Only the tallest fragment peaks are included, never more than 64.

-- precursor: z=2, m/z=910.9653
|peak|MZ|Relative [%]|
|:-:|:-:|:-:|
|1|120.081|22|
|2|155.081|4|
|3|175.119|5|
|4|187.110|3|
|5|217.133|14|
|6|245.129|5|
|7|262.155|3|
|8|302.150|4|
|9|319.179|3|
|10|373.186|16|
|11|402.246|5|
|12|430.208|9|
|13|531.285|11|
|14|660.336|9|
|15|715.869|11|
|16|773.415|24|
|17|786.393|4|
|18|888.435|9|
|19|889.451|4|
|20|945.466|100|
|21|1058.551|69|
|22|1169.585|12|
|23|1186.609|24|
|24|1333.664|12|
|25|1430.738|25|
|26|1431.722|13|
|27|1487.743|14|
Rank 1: VSFGPFQLGDLEEGAVR
Conf.: confident
Mods: none; Chemical formula: C82H125N21O26; Intensity explained: 94%; Cleavages seen: 13 of 16; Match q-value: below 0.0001; Protein: Pseudouridine synthase (BruAb2_0201, Q579N9); Observed mass: 1819.916 Da
Peaks accounted for: 120.08 immonium F; 155.08 internal GP; 175.12 y1; 187.11 b2; 217.13 internal PF-CO; 245.13 internal PF; 302.15 internal FGP; 373.19 b4-H2O; 402.25 y4; 430.21 internal GPFQ; 531.29 y5; 660.34 y6; 715.87 y13(2+); 773.42 y7; 888.44 y8; 945.47 y9; 1058.55 y10; 1169.59 y11-NH3; 1186.61 y11; 1333.66 y12; 1430.74 y13; 1487.74 y14

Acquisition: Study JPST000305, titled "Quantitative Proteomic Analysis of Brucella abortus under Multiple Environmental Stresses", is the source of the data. The material is from Brucella abortus. Sample conditions: strain: 104-M; material: cells. Proteins were proteolysed with trypsin. Data were collected on Q Exactive.